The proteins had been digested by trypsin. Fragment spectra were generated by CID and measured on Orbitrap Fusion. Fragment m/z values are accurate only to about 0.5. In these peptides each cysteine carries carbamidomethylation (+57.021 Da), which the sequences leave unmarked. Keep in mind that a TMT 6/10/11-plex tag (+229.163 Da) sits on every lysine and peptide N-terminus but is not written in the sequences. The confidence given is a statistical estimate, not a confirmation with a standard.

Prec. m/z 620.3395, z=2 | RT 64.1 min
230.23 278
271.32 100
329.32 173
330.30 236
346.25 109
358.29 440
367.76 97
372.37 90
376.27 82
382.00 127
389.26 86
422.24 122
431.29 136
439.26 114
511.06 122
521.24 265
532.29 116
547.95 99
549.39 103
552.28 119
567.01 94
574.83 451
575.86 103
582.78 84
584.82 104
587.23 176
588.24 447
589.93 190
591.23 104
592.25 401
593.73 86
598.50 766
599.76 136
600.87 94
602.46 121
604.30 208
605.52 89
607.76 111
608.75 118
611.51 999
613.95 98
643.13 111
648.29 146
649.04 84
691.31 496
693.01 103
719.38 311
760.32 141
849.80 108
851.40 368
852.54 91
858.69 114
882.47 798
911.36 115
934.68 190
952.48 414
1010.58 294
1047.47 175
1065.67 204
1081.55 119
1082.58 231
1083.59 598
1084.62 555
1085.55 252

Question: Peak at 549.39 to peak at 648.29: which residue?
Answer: Gap: 98.90 | Match: valine (V) | Residue mass: 99.07

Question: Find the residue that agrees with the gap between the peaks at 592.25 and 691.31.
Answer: gap=99.06; residue=valine (V); residue mass=99.07

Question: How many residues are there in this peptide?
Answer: 8 amino acid residues.

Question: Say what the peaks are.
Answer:
- 330.30: a1
- 358.29: b1
- 389.26: y3
- 521.24: b2
- 532.29: y4-17
- 549.39: y4
- 592.25: b3
- 611.51: prec-18^2
- 648.29: y5
- 691.31: b4
- 719.38: y6
- 851.40: b5
- 852.54: b5+i
- 882.47: y7
- 952.48: b6
- 1047.47: b7-18
- 1065.67: b7

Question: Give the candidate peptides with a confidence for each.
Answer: QYAVCTIR - almost certain, 99%

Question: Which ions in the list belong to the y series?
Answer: y3, y4, y5, y6 and y7.

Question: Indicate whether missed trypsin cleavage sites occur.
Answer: No.